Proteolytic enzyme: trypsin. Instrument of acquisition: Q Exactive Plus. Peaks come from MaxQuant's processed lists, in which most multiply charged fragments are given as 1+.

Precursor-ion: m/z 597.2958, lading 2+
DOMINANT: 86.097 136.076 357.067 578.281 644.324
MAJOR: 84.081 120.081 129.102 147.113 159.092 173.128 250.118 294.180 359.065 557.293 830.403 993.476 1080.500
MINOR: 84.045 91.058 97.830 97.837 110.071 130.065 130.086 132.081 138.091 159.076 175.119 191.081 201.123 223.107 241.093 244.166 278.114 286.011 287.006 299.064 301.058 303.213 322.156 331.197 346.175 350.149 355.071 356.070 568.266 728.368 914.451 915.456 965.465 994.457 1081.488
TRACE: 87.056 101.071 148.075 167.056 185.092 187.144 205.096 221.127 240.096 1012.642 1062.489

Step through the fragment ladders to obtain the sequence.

In neutral form, the 2+ precursor at m/z 597.2958 has a mass of 1192.577 Da.

Series: y; read from: C-terminus; start: water plus a proton (19.018):
y1 147.113: +128.095 = K
y2 244.166: +97.053 = P
y3 331.197: +87.031 = S
y5 557.293: +226.096 = possibly E + P (order not shown)
y6 644.324: +87.031 = S
y7 830.403: +186.079 = W
y8 993.476: +163.073 = Y
y9 1080.500: +87.024 = S
Mass difference, last y ion to MH+: 113.08 = L/I

So far the sequence reads LSYWS<226.096>SPK, with masses in place of the unread parts. L is written for L/I.

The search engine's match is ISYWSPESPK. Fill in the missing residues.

PE weighs 226.095, for the gap of 226.096.
The whole peptide comes to 1192.576 Da, against 1192.577 measured.

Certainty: confident
Ions assigned: {"immonium E-H2O": 84.045, "immonium K-NH3": 84.081, "immonium L/I": 86.097, "y1-H2O+": 129.102, "y1-NH3+": 130.086, "immonium Y": 136.076, "y1+": 147.113, "immonium W": 159.092, "a2+": 173.128, "int SP": 185.092, "b2+": 201.123, "y2+": 244.166, "int YW-CO": 322.156, "y3+": 331.197, "b3-H2O+": 346.175, "int YW": 350.149, "y5+": 557.293, "y6+": 644.324, "y7+": 830.403, "y8+": 993.476, "y9-H2O+": 1062.489, "y9+": 1080.500}